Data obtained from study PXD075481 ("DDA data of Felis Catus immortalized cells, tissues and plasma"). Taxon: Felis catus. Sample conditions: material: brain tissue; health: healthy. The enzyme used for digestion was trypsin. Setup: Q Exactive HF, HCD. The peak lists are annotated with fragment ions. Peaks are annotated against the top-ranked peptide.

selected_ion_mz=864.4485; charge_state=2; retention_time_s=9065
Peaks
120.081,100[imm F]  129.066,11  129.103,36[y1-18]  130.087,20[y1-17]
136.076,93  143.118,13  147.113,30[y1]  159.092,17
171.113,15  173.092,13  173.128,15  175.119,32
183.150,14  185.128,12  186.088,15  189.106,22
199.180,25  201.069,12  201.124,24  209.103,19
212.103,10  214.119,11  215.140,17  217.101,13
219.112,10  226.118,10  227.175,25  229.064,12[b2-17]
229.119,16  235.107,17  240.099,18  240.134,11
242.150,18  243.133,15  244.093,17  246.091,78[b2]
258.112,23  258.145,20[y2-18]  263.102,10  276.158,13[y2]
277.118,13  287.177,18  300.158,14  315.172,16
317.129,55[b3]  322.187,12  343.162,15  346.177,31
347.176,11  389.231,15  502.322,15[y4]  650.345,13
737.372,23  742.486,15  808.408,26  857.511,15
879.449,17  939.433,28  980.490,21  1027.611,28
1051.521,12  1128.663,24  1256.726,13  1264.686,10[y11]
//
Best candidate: MNAFSGVMFLQLLEK
Posterior probability: 0.90
Molecular formula: C79H126N18O21S2 | Theoretical neutral mass: 1726.8786 Da | Error: +2.2 ppm | Explained intensity: 29% | Cleavages seen: 6 of 14 | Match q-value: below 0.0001 | Source protein: Ethylmalonyl-CoA decarboxylase (ECHDC1, A0ABI7XGP5) | Position in protein: 75-89 | Precursor neutral mass: 1726.882 Da | Order taken from the database: M1-N2, S5-Q11